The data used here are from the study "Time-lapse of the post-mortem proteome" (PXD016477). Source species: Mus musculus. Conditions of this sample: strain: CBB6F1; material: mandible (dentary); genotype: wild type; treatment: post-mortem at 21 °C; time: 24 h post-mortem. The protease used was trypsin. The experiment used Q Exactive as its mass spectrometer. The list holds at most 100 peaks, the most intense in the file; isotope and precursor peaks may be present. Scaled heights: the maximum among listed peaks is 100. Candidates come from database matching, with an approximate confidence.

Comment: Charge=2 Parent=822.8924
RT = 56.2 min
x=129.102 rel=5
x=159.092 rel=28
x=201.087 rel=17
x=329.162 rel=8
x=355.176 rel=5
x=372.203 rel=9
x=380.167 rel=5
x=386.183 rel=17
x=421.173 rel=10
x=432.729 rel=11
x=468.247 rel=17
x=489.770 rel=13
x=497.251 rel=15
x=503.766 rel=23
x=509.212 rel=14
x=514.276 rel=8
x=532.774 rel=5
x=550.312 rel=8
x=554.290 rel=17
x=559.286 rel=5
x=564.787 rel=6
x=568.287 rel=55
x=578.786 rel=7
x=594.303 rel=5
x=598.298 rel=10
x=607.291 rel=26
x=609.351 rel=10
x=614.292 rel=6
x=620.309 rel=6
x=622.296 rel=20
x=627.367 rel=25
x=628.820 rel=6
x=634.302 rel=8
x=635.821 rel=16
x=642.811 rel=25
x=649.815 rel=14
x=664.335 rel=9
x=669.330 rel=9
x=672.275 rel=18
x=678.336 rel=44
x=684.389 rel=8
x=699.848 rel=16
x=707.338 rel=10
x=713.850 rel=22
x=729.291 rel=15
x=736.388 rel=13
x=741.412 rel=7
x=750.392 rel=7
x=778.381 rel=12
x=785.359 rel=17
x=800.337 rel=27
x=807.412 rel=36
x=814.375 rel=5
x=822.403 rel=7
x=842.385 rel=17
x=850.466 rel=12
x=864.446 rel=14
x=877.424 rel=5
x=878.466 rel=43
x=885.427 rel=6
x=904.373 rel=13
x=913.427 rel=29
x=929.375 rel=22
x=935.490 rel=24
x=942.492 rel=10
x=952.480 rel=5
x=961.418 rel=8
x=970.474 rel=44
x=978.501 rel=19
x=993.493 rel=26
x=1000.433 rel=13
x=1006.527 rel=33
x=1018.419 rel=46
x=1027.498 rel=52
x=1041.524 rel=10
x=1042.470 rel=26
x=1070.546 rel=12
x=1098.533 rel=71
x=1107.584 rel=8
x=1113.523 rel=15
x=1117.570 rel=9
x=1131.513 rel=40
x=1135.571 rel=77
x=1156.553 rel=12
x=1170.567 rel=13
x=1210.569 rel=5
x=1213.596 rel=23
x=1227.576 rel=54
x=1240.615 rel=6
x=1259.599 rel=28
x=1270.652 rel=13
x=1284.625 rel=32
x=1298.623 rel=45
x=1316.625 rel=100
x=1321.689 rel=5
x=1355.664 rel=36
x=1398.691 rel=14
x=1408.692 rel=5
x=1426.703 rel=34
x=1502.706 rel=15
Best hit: AAWGKIGGHGAEYGAEA
Certainty: 99%
Elemental formula: C73H105N21O23; Monoisotopic mass: 1643.7692 Da; Precursor error: +0.6 ppm; Bonds covered: 15 of 16; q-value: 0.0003; Precursor neutral mass: 1643.770 Da; Specificity: one end was not made by the enzyme; Residues whose order the peaks leave open: none
Matched peaks:
159.092 immonium W
201.087 y2-H2O
329.162 b3
372.203 internal WGK
386.183 b4
421.173 internal GAEY
468.247 b10++
497.251 b5-NH3
503.766 b11++
514.276 b5
559.286 b12-H2O++
568.287 b12++
609.351 b6-H2O
627.367 b6
649.815 b13++
669.330 b14-H2O++
678.336 b14++
684.389 b7
713.850 b15++
741.412 b8
778.381 b16++
814.375 prec-NH3++
850.466 a9
878.466 b9
904.373 y9
935.490 b10
961.418 y10
1000.433 y11-H2O
1006.527 b11
1018.419 y11
1117.570 b12-H2O
1131.513 y12
1135.571 b12
1259.599 y13
1298.623 b13
1316.625 y14
1355.664 b14
1398.691 a15
1408.692 b15-H2O
1426.703 b15
1502.706 y15